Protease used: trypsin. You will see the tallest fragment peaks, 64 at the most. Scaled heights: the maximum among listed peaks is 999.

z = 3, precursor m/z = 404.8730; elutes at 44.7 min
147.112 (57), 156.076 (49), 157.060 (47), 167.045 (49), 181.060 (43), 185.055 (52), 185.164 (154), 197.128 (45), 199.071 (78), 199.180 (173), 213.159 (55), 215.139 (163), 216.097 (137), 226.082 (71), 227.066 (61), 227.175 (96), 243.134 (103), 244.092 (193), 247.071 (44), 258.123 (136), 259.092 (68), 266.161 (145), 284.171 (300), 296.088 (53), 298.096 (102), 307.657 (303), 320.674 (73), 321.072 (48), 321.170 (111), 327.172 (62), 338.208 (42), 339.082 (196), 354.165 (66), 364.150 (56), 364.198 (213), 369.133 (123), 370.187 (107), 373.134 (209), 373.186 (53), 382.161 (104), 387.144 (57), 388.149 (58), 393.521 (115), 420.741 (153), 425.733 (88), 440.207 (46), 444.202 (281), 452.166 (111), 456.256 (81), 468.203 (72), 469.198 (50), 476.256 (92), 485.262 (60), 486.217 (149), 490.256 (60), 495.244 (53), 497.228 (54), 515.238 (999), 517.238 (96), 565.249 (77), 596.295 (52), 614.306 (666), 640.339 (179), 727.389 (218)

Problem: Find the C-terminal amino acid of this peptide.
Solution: K (lysine).

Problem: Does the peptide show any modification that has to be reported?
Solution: Yep: carbamidomethylation on C8.

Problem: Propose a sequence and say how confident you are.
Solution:
  NEELLVAC[Carbamidomethyl]HK (confident)

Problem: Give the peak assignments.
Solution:
m/z 147.112: y1
m/z 185.164: int. LV-CO
m/z 199.180: int. LL-CO
m/z 213.159: int. LV
m/z 215.139: int. EL-CO
m/z 216.097: a2
m/z 226.082: b2-H2O
m/z 227.066: b2-NH3
m/z 227.175: int. LL
m/z 243.134: int. EL
m/z 244.092: b2
m/z 258.123: y4 2+
m/z 259.092: int. EE
m/z 266.161: y2-H2O
m/z 284.171: y2
m/z 298.096: int. C[Carbamidomethyl]H
m/z 307.657: y5 2+
m/z 364.198: y6 2+
m/z 369.133: int. AC[Carbamidomethyl]H
m/z 373.134: b3
m/z 420.741: y7 2+
m/z 444.202: y3
m/z 468.203: b4-H2O
m/z 476.256: y8-H2O 2+
m/z 485.262: y8 2+
m/z 486.217: b4
m/z 497.228: y4-H2O
m/z 515.238: y4
m/z 614.306: y5
m/z 727.389: y6